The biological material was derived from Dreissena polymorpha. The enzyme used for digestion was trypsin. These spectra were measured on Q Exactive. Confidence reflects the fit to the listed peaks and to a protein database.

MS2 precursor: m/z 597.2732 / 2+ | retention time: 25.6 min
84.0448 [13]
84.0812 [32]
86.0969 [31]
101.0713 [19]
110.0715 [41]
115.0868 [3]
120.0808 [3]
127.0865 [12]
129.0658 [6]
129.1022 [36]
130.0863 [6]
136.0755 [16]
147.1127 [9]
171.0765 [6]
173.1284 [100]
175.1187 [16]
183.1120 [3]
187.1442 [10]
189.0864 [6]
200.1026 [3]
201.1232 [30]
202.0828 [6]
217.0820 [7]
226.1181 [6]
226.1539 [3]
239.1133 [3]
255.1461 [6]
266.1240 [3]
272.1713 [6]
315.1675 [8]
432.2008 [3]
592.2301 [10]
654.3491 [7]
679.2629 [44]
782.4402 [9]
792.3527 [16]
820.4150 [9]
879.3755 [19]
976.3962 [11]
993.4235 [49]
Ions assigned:
m/z 86.0969: imm. L/I
m/z 173.1284: a2
m/z 175.1187: y1
m/z 183.1120: b2-H2O
m/z 201.1232: b2
m/z 202.0828: NS internal
m/z 255.1461: y2-NH3
m/z 272.1713: y2
m/z 315.1675: b3
m/z 432.2008: y3
m/z 592.2301: y4
m/z 679.2629: y5
m/z 792.3527: y6
m/z 879.3755: y7
m/z 976.3962: y8-NH3
m/z 993.4235: y8
Match: TVNSLSC[+57.0215]C[+57.0215]PR - confident, 99%
PTMs: carbamidomethylation on C7 and carbamidomethylation on C8
Calculated monoisotopic mass: 1192.5329 Da
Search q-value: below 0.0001
Protein match: Dynein associated protein domain-containing protein (DPMN_098472, A0A9D4LER7)
Residues: 531-540
Species: Dreissena polymorpha